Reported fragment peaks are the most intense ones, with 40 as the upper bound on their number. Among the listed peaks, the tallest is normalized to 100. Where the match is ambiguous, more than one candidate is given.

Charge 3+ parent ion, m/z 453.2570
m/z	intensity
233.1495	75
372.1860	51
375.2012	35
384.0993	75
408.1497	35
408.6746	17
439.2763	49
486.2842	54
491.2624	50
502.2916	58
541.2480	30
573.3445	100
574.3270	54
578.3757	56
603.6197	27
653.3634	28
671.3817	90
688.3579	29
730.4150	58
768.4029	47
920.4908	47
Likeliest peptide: GPVIAYSPAIQNK, probability 90%
Modifications: none | Elemental formula: C62H100N16O18 | Theoretical neutral mass: 1356.7402 Da | Error: +6.6 ppm | Intensity explained: 29% | Bond coverage: 4 of 12 | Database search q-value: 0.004
Peak assignments: 372.1860 = y3-NH3+, 502.2916 = y4+, 573.3445 = y5+, 653.3634 = y6-NH3+, 688.3579 = b7+, 920.4908 = y8+

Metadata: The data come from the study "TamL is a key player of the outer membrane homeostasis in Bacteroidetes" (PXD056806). Sample: Flavobacterium johnsoniae. Recorded for this sample: medium: CYE medium. Proteins were digested with trypsin. Acquisition instrument: timsTOF Pro.